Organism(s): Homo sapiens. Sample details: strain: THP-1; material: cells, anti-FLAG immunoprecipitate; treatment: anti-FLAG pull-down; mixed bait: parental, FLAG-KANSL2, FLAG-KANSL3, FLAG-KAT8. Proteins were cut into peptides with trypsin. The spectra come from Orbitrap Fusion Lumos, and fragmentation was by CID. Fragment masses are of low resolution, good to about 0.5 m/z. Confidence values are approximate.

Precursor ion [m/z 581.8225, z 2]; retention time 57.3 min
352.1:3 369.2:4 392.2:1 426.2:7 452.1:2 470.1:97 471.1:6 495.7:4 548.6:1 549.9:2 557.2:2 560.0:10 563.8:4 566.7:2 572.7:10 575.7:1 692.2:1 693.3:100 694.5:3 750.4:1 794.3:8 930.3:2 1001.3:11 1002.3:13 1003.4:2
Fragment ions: 369.2 y3 +PPR, 470.1 y4 +T, 392.2 b1 +(tmtpro)-S, 693.3 b4 +SVD, 794.3 b5 +T, 352.1 y3-17, 452.1 y4-18, 572.7 precursor-18^2, 471.1 y4 M+1, 694.5 b4 M+1
Assignment: (tmtpro)-SSVDTPPR [90%]
PTMs: a TMTpro tag on the N-terminus | Chemical formula: C43[13C]7H84N12[15N]2O17 | Explained intensity: 79% | Bonds covered: 3 of 7 | Organism: Homo sapiens